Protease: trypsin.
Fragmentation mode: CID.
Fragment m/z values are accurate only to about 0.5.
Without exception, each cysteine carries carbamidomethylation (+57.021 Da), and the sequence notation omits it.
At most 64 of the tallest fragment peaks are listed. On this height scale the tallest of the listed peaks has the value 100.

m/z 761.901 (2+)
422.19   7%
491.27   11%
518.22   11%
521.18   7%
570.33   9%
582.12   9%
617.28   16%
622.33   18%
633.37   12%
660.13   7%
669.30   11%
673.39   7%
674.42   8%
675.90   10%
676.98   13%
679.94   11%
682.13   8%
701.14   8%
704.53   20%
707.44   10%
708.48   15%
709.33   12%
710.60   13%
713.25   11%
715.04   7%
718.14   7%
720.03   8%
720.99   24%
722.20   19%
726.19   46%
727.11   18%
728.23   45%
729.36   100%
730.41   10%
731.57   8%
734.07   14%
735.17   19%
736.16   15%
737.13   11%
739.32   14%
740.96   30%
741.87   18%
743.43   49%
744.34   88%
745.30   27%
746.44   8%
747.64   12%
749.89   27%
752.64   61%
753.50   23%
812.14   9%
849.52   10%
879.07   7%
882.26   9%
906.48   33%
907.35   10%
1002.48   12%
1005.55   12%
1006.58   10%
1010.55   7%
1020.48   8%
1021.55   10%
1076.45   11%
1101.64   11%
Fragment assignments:
422.19: y3
521.18: y4
735.17: y6
849.52: y7
906.48: y8
1005.55: y9
1076.45: y10
676.98: y12 2+
726.19: y13 2+
518.22: b5
617.28: b6
674.42: b7
1002.48: b10
1101.64: b11
752.64: prec-H2O 2+
907.35: y8 isotope
Peptide candidates:
1) AVLYAVGNTLVCDK: 99%
Modifications: only the fixed ones; Formula: C67H111N17O21S; Calculated mass: 1521.7861 Da; Explained intensity: 25%; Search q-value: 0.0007